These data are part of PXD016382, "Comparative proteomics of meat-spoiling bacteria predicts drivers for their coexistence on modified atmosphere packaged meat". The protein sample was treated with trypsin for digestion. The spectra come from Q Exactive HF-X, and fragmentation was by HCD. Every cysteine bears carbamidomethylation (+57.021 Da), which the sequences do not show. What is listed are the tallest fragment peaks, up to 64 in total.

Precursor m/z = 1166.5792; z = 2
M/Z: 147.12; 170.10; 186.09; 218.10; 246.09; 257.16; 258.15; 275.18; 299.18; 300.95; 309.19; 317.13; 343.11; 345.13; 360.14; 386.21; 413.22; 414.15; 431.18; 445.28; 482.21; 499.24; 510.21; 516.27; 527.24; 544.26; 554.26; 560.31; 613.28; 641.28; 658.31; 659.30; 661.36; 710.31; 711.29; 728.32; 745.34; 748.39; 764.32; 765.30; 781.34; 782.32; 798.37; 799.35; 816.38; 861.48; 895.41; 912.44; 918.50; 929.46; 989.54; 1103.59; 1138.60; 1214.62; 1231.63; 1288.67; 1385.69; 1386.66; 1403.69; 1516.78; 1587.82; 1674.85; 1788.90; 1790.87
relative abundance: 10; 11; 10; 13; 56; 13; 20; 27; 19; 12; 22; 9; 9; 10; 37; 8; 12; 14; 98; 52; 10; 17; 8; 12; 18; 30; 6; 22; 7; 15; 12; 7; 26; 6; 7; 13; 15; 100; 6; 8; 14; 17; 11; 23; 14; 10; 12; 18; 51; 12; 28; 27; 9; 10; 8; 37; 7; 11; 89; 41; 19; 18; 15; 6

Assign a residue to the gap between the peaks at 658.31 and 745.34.
The residue mass of serine (S) is 87.03, which matches the gap of 87.03.

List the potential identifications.
NMNALNSALN[Deamidated]GQNAGISTDGIQK
How sure: 0.99
Alternative assignments: none

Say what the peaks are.
- 147.12: y1
- 275.18: y2
- 445.28: y4
- 560.31: y5
- 661.36: y6
- 748.39: y7
- 861.48: y8
- 918.50: y9
- 989.54: y10
- 1103.59: y11
- 1231.63: y12
- 1288.67: y13
- 1403.69: y14
- 1516.78: y15
- 1587.82: y16
- 1674.85: y17
- 1788.90: y18
- 246.09: b2
- 360.14: b3
- 431.18: b4
- 544.26: b5
- 658.31: b6
- 745.34: b7
- 816.38: b8
- 929.46: b9
- 257.16: y2-18
- 258.15: y2-17
- 1214.62: y12-17
- 1385.69: y14-18
- 1386.66: y14-17
- 343.11: b3-17
- 414.15: b4-17
- 527.24: b5-17
- 641.28: b6-17
- 728.32: b7-17
- 798.37: b8-18
- 799.35: b8-17
- 912.44: b9-17
- 218.10: a2
- 516.27: a5
- 186.09: NA internal
- 299.18: NAL internal
- 317.13: MNA internal
- 386.21: ALNS internal

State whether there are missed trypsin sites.
No missed sites.

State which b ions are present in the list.
b2, b3, b4, b5, b6, b7, b8 and b9.